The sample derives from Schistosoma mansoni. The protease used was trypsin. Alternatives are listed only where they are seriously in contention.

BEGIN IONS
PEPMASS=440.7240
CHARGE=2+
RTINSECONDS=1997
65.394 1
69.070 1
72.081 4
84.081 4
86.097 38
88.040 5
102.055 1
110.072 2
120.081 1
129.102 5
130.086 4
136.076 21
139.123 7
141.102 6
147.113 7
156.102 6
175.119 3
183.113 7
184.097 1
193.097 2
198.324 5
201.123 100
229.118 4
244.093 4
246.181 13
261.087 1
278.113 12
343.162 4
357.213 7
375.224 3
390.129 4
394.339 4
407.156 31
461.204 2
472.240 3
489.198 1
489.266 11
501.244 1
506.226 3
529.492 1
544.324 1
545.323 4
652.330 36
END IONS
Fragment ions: 147.113 y1 | 246.181 y2 | 375.224 y3 | 489.266 y4 | 652.330 y5 | 229.118 b2 | 506.226 b4 | 129.102 y1-18 | 130.086 y1-17 | 357.213 y3-18 | 472.240 y4-17 | 489.198 b4-17 | 88.040 a1 | 201.123 a2 | 244.093 int NE | 278.113 int YN | 343.162 int NEV | 407.156 int YNE | 72.081 immonium V | 84.081 immonium K-17 | 86.097 immonium L/I | 102.055 immonium E | 136.076 immonium Y
Candidate: DIYNEVK
Certainty: 0.99
Modifications: none | Elemental formula: C39H61N9O14 | Monoisotopic mass: 879.4338 Da | Precursor mass error: -0.4 ppm | Protein: Antigen Sm21.7 (SM21.7, P32070) | Protein's organism: Schistosoma mansoni | Observed mass: 879.433 Da | Order not shown by the fragments: D1-I2